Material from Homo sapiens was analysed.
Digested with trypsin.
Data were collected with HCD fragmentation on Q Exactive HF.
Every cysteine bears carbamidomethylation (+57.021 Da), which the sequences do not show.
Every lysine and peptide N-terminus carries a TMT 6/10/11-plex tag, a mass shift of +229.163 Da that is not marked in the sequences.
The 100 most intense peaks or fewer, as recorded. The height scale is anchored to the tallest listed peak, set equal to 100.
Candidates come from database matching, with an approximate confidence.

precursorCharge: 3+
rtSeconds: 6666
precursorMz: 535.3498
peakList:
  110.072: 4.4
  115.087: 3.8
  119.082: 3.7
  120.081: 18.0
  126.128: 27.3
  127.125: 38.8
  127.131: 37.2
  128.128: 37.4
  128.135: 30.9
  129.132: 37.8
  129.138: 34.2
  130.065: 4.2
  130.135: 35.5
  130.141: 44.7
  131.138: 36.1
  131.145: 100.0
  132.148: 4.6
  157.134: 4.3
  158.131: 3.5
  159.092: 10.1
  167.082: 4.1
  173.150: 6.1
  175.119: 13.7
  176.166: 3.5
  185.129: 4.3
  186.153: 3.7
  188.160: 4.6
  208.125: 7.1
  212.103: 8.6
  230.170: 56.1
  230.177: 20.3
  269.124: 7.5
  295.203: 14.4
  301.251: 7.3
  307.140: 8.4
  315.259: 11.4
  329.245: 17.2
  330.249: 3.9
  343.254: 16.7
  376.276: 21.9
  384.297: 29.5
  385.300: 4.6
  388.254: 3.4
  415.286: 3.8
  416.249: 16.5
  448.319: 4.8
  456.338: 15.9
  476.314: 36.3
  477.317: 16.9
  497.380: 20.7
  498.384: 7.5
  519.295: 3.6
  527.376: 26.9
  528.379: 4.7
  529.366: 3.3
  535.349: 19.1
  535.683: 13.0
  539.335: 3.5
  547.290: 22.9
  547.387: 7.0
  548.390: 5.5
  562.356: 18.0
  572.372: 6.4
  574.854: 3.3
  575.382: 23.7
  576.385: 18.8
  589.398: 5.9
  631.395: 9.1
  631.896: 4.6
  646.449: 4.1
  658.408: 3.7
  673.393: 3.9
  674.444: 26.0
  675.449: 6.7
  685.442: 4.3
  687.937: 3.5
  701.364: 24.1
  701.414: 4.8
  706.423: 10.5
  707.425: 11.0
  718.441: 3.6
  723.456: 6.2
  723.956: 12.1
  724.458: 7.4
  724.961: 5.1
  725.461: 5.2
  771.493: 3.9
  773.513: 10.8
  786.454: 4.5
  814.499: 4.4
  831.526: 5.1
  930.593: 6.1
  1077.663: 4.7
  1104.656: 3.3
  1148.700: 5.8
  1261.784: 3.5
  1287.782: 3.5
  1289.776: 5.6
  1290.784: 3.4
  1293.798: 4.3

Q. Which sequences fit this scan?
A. IIAFVLEGKR (near certain, 99%)

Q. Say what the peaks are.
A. 120.081 Imm-F, 126.128 reporter, 127.125 reporter, 127.131 reporter, 128.128 reporter, 128.135 reporter, 129.132 reporter, 129.138 reporter, 130.135 reporter, 130.141 reporter, 131.138 reporter, 131.145 reporter, 132.148 reporter 13C, 175.119 y_1, 230.170 intact tag, 295.203 y_3++, 315.259 a_1, 343.254 b_1, 456.338 b_2, 527.376 b_3, 528.379 b_3 13C, 535.349 precursor+++, 535.683 precursor+++ 13C, 539.335 y_7++, 572.372 y_3-NH3, 574.854 y_8++, 589.398 y_3, 631.395 y_9++, 631.896 y_9++ 13C, 646.449 a_4, 674.444 b_4, 675.449 b_4 13C, 701.414 y_4-NH3, 718.441 y_4, 773.513 b_5, 814.499 y_5-NH3, 831.526 y_5, 930.593 y_6, 1077.663 y_7, 1148.700 y_8, 1261.784 y_9

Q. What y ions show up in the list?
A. y1, y3, y4, y5, y6, y7, y8 and y9.

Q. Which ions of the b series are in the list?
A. b1, b2, b3, b4 and b5.

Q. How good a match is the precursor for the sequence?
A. The expected m/z is 535.3482, making the error +3.0 ppm.